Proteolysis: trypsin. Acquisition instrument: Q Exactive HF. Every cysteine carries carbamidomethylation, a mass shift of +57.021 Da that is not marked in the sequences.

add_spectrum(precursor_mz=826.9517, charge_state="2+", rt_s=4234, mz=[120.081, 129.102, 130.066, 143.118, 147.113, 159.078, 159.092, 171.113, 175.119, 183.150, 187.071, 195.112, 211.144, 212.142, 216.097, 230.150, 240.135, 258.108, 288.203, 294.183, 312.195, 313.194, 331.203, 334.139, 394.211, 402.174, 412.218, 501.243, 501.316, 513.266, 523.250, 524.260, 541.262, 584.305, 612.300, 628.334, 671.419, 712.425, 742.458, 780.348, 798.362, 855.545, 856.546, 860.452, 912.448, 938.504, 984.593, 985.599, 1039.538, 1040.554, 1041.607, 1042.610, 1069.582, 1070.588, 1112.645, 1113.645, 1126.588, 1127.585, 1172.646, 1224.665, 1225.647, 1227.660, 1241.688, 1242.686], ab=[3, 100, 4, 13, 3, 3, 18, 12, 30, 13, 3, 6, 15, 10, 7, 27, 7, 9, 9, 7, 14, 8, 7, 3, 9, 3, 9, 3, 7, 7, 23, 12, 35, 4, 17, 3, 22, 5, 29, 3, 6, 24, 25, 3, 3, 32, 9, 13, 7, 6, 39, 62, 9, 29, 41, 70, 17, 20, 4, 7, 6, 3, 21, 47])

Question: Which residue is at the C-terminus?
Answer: Arginine, written R.

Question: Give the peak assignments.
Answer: 175.12 = y1 | 258.11 = int EAG | 288.20 = y2 | 394.21 = b4-H2O | 412.22 = b4 | 501.32 = y4 | 513.27 = a5 | 523.25 = b5-H2O | 541.26 = b5 | 584.31 = a6 | 612.30 = b6 | 671.42 = y6 | 742.46 = y7 | 780.35 = b8-H2O | 798.36 = b8 | 855.55 = y8 | 856.55 = y8 isotope | 984.59 = y9 | 1041.61 = y10 | 1112.65 = y11 | 1224.67 = y12-NH3 | 1241.69 = y12

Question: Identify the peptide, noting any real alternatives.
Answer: {"[Gln->pyro-Glu]-QATKEAGEIAGLNVLR": "99%"}

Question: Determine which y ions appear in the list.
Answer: y1, y2, y4, y6, y7, y8, y9, y10, y11 and y12.